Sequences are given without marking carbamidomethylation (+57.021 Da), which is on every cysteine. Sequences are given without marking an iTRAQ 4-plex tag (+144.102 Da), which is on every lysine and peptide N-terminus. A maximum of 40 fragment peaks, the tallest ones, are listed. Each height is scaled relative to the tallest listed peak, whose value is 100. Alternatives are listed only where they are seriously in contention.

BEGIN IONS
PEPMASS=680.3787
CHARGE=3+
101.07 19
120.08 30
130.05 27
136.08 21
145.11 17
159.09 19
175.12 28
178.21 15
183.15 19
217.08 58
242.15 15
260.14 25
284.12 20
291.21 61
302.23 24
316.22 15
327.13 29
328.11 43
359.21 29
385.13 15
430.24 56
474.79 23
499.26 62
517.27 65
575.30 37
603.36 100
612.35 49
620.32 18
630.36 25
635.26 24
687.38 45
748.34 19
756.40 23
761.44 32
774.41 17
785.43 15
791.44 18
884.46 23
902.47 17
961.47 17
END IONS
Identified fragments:
| m/z | ion |
|---|---|
| 291.21 | y1 +K |
| 761.44 | y5 |
| 575.30 | b4 |
| 785.43 | b6 +PI |
| 145.11 | whole tag |
Call: VMAEPIPLPADPMELK
Certainty: 0.90
Calculated monoisotopic mass: 2038.1086 Da
Error: +2.8 ppm
Bond coverage: 4 of 15
From protein: Surfeit locus protein 1 (Surf1, P09925)

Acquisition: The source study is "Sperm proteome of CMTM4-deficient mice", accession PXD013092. Taxon: Mus musculus. The sample: material: sperm; itraq mix: Cmtm4 knockout and wild type. Digest: trypsin. Acquired on Q Exactive.